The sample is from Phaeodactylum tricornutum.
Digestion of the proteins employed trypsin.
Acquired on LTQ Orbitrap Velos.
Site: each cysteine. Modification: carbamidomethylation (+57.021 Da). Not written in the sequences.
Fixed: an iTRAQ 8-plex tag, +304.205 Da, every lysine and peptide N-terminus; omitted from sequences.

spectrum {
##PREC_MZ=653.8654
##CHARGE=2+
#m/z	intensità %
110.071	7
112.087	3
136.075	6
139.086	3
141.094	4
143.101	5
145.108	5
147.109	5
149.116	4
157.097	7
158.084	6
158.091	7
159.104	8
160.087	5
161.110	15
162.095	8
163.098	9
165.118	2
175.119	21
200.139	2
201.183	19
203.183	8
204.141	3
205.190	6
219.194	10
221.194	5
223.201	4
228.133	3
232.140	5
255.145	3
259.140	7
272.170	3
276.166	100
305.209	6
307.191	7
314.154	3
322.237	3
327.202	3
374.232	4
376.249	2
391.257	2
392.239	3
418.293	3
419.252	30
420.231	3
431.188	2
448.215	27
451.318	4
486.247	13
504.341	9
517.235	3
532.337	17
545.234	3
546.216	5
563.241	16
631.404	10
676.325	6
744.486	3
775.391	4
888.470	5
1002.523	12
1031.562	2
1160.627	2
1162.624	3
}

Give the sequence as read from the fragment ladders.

A precursor at m/z 653.8654 with charge 2+ means a neutral mass of 1305.716 Da.

y series from the C-terminal end, starting value H2O + H+ (19.018):
y1 175.119: +156.101 = R
y2 276.166: +101.047 = T
y4 448.215: +172.049 = tentatively D + G, order unknown
y5 563.241: +115.026 = tentatively D
y6 676.325: +113.084 = L/I
y7 775.391: +99.066 = V
y8 888.470: +113.079 = L/I
MH+ minus the last y ion: 418.25 = N with the terminal +304.21

From the N-terminus, the b series, with one proton (1.007) as its origin:
b1 419.252: +418.245 = N with the terminal +304.21
b2 532.337: +113.085 = L/I
b3 631.404: +99.067 = V
b4 744.486: +113.082 = L/I
b 1031.562: +287.076 = residues not identified by this step
Beyond the last b ion, up to the whole peptide (MH+, less water): 257.15 = tentatively R + T, order unknown

From these steps alone: NLVL[115.026][172.049]TR. Each L may be isoleucine.

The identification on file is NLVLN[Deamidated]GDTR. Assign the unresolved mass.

N[Deamidated] weighs 115.027, for the gap of 115.026.
GD weighs 172.048, for the gap of 172.049.
Total: 1305.720 Da calculated, 1305.716 Da from the precursor.

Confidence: 99%
Peak assignments: R-NH3 immonium 112.087; y1-NH3 158.091; y1 175.119; y2-NH3 259.140; y2 276.166; cleaved tag 305.209; a1 391.257; b1 419.252; y4-NH3 431.188; y4 448.215; a2 504.341; b2 532.337; y5-H2O 545.234; y5-NH3 546.216; y5 563.241; b3 631.404; y6 676.325; b4 744.486; y7 775.391; y8 888.470; b7 1031.562